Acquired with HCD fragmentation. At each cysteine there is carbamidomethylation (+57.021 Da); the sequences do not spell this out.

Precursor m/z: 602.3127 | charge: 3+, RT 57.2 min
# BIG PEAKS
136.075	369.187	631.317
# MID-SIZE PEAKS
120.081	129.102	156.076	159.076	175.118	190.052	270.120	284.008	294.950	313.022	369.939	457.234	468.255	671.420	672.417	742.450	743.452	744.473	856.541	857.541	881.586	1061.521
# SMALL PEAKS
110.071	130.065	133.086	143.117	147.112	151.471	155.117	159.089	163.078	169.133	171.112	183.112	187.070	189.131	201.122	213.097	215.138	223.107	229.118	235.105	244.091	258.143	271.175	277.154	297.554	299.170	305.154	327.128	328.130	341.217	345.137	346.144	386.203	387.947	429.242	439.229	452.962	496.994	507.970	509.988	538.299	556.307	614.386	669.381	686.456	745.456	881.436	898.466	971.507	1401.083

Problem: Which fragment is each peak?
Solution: 110.071 = imm(H), 136.075 = imm(Y), 143.117 = internal-AV-CO, 156.076 = y1, 159.076 = b2, 171.112 = internal-AV, 201.122 = internal-ID-CO, 213.097 = y2, 229.118 = internal-ID, 258.143 = b3, 270.120 = y3, 277.154 = internal-YL, 299.170 = internal-VGAA, 369.187 = y4, 386.203 = b5, 429.242 = a6, 439.229 = b6-H2O, 457.234 = b6, 468.255 = y5, 538.299 = b7-H2O, 556.307 = b7, 631.317 = y6, 881.436 = b10-NH3, 898.466 = b10, 1061.521 = b11

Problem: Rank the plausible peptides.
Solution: TGVGAAVIDNYLYVVGGH
How sure: 0.99

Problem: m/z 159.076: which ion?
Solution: The signal at m/z 159.076 is annotated b2: the first 2 residues (TG), charge 1+.

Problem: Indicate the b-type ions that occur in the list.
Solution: b2, b3, b5, b6, b7, b10 and b11.